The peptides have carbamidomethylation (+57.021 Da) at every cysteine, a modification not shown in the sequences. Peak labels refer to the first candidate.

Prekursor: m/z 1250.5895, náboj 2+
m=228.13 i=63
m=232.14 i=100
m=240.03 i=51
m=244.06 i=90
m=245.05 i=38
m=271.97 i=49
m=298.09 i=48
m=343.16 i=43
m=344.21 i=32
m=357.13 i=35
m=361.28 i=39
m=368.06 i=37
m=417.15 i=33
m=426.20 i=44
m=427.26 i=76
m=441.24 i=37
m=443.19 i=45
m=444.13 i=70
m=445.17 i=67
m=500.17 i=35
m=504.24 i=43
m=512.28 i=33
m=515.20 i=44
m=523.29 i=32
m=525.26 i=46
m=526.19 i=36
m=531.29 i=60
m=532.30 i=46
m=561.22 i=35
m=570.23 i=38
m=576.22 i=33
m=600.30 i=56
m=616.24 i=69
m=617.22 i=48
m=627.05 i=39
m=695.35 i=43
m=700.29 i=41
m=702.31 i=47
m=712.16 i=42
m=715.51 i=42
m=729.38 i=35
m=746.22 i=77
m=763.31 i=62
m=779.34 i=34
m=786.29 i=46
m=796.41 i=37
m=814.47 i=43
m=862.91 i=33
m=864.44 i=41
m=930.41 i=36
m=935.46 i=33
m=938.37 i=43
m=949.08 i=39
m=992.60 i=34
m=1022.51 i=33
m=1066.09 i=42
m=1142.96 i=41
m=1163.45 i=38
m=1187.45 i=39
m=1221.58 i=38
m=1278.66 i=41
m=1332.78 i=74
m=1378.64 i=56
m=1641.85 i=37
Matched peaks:
244.06 b2
746.22 b6
228.13 y2-H2O
531.29 y5
343.16 b3
361.28 y3
1641.85 y15
930.41 b8
1022.51 y9
Rank 1: NEVQQM[Oxidation]LAQSAM[Oxidation]DLSQYGIDVK (0.90)
Precursor error: +0.9 ppm
Bonds covered: 8 of 21
Protein: Trigger factor (tig, Q118P4)
Stretches of unproven order: N1-E2, Q4-M6, Q9-D13, L14-Y17, G18-I19, D20-K22

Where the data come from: The origin of the sample is Trichodesmium erythraeum IMS101. The sample: strain: IMS101. The digesting enzyme was trypsin. MS instrument: Orbitrap Fusion. Fragment masses are of low resolution, good to about 0.5 m/z.